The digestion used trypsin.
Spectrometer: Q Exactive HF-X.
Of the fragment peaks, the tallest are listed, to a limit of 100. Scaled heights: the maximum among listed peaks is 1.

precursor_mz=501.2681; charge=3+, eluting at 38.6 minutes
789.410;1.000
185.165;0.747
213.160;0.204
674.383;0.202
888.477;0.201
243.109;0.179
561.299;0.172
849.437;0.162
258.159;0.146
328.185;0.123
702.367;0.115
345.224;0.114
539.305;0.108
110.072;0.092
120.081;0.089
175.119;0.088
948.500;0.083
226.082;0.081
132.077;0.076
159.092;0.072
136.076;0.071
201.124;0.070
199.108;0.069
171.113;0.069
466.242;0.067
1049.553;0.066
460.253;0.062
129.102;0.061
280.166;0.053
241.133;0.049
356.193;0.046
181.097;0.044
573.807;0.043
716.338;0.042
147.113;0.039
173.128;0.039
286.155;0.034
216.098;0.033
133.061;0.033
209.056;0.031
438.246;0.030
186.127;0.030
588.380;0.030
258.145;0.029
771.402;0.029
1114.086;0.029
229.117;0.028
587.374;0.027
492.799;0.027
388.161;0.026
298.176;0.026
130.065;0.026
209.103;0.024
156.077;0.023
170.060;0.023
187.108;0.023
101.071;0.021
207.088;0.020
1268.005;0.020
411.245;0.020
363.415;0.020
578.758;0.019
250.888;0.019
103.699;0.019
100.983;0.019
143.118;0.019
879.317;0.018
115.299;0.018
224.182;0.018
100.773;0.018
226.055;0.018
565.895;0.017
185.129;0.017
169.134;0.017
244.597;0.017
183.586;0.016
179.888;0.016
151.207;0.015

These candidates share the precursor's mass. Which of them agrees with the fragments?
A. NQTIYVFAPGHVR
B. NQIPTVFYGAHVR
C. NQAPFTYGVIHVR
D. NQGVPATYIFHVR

B; NQIPTVFYGAHVR.

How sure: 0.99
Peaks accounted for: y1 175.119 | y3 411.245 | y5 539.305 | y6 702.367 | y7 849.437 | y8 948.500 | y9 1049.553 | y10++ 573.807 | b2 243.109 | b3 356.193 | y8-NH3++ 466.242 | b2-NH3 226.082 | int. PTV-H2O 280.166 | int. PTV 298.176 | imm Q 101.071 | imm H 110.072 | imm F 120.081 | imm Y 136.076